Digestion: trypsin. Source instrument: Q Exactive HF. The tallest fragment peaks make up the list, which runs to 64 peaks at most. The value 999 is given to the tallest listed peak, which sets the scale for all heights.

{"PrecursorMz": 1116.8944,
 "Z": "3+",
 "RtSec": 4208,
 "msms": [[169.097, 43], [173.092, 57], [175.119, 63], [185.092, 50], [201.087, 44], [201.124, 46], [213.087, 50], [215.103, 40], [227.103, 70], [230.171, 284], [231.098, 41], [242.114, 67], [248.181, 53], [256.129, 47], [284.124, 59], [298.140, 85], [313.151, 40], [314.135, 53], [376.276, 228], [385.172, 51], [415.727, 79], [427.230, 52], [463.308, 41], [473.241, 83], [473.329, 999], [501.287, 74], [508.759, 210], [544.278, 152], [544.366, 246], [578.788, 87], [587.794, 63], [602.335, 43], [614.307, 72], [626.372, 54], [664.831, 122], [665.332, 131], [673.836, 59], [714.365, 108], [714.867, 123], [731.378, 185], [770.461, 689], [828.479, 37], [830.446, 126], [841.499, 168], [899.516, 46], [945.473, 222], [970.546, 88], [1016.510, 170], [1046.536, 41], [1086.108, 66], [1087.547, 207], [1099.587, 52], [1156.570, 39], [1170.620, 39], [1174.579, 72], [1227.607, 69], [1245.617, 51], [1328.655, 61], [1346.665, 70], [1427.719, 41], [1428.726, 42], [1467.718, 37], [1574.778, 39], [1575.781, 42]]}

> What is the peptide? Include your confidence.
* [+229.1629]-AAETEVDAASATVETTATETAEEAPEAPK[+229.1629], probability 99%

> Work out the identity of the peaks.
internal-AP (169.097) | internal-AT (173.092) | internal-AE (201.087) | internal-TV (201.124) | internal-ET-H2O (213.087) | internal-VD (215.103) | internal-PE (227.103) | cleaved tag (230.171) | internal-ET (231.098) | internal-EAP (298.140) | y_1 (376.276) | y_2 (473.329) | b_3 (501.287) | y_3 (544.366) | b_4 (602.335) | b_5 (731.378) | y_5 (770.461) | b_6 (830.446) | y_6 (841.499) | b_7 (945.473) | y_7 (970.546) | b_8 (1016.510) | b_9 (1087.547) | y_8 (1099.587) | b_10-H2O (1156.570) | y_9 (1170.620) | b_10 (1174.579) | b_11-H2O (1227.607) | b_11 (1245.617) | b_12-H2O (1328.655) | b_12 (1346.665) | b_13-H2O (1427.719) | b_13-H2O 13C (1428.726) | b_14 (1574.778) | b_14 13C (1575.781)

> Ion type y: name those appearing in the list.
y1, y2, y3, y5, y6, y7, y8 and y9.

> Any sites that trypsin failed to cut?
No missed sites.